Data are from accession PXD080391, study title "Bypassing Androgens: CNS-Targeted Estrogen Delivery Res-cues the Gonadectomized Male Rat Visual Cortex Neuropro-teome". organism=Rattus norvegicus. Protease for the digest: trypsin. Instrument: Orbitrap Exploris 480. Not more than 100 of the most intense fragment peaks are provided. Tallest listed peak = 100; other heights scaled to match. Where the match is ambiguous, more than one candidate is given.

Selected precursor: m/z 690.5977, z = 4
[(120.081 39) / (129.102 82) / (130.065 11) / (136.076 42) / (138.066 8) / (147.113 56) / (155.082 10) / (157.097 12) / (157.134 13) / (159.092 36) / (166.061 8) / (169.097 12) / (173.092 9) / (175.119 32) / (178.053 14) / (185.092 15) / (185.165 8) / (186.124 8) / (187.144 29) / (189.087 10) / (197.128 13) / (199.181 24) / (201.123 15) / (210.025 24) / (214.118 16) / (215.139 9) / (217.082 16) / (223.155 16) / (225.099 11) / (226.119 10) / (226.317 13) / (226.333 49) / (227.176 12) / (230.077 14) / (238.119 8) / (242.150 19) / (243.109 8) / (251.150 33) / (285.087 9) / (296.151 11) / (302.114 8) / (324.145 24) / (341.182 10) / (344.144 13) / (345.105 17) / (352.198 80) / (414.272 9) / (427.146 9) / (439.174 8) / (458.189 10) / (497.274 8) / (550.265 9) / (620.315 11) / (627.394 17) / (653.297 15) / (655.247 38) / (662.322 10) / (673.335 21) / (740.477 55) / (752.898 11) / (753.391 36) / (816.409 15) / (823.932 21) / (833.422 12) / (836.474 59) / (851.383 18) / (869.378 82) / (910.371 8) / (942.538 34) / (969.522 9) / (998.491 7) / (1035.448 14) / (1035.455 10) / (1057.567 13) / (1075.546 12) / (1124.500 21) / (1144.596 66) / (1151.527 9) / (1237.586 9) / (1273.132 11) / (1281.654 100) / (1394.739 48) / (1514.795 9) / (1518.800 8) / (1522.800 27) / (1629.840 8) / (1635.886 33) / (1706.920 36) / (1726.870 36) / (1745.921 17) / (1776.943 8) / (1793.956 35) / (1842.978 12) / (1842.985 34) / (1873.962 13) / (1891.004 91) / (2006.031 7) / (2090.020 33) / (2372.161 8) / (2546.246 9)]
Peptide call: TLHWDTDPSALQLHSDSDLGRGPIK (firm)
PTMs: none | Calculated monoisotopic mass: 2758.3675 Da | Mass error: -2.1 ppm | Bond coverage: 17 of 24 | From protein: Cytoplasmic dynein 1 intermediate chain 2 (Dync1i2, Q62871) | Neutral mass: 2758.362 Da | Residues whose order the peaks leave open: T1-L2, W4-T6, S17-D18, G20-R21, G22-I24
Fragment matches: 129.102 (y1-H2O), 147.113 (y1), 155.082 (internal GP), 157.097 (internal PS-CO), 159.092 (imm W), 185.092 (internal PS), 187.144 (a2), 189.087 (internal DT-CO), 197.128 (b2-H2O), 215.139 (b2), 217.082 (internal DT), 223.155 (internal LH-CO), 225.099 (internal HS), 242.150 (internal LQ), 251.150 (internal LH), 296.151 (internal HW-CO), 302.114 (internal WD), 324.145 (internal HW), 352.198 (b3), 414.272 (y4), 439.174 (internal HWD), 497.274 (internal PSALQ), 627.394 (y6), 740.477 (y7), 752.898 (y14-H2O^2), 753.391 (y14-NH3^2), 869.378 (b7), 942.538 (y9), 1035.455 (b9-H2O), 1057.567 (y10), 1124.500 (b10), 1144.596 (y11), 1237.586 (b11), 1273.132 (y23^2), 1281.654 (y12), 1394.739 (y13), 1522.800 (y14), 1635.886 (y15), 1706.920 (y16), 1793.956 (y17), 1873.962 (y18-NH3), 1891.004 (y18), 2006.031 (y19)